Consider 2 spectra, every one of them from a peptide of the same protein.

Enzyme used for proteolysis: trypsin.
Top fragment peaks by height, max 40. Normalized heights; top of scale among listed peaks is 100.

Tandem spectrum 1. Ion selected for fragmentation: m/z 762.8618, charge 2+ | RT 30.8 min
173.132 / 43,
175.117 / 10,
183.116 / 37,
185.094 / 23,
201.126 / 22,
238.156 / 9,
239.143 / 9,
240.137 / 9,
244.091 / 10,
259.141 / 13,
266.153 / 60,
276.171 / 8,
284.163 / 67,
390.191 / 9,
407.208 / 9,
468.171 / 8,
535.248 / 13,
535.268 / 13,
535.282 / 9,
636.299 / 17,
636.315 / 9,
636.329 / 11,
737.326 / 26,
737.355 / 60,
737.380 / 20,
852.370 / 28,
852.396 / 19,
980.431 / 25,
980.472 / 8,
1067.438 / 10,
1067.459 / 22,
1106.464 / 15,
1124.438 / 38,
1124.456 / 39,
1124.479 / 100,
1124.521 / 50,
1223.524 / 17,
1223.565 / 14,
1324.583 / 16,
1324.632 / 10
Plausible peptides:
  VTTVGSQDTTGAMTR (0.99)
Ion assignments: 175.117 is y1, 183.116 is b2-H2O, 201.126 is b2, 259.141 is y2-NH3, 276.171 is y2, 284.163 is b3-H2O, 407.208 is y3, 535.268 is y5, 636.315 is y6, 737.355 is y7, 852.396 is y8, 980.431 is y9, 1067.459 is y10, 1124.521 is y11, 1223.565 is y12, 1324.632 is y13

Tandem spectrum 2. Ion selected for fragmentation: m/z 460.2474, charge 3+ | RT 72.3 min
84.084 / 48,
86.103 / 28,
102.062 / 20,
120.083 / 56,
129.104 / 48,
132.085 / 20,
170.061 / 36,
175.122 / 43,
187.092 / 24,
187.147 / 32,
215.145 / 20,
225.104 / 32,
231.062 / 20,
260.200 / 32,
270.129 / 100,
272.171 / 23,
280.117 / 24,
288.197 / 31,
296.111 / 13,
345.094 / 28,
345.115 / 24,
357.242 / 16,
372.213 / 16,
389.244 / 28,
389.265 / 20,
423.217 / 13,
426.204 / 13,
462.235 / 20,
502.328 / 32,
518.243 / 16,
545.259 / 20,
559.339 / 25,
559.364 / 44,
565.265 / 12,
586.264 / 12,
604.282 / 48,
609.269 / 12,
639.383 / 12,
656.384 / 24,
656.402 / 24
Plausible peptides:
  FKGEM(ox)NPGITLR (0.99)
Ion assignments: 120.083 is immonium F, 175.122 is y1, 288.197 is y2, 389.244 is y3, 462.235 is b4, 502.328 is y4, 559.364 is y5, 609.269 is b5, 639.383 is y6-NH3, 656.402 is y6

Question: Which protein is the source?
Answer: Aconitate hydratase B (acnB, P56418, Helicobacter pylori).

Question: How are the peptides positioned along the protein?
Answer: VTTVGSQDTTGAMTR (399-413), FKGEMNPGITLR (527-538).

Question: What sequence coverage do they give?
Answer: Coverage: 27 of 852 residues, 3%.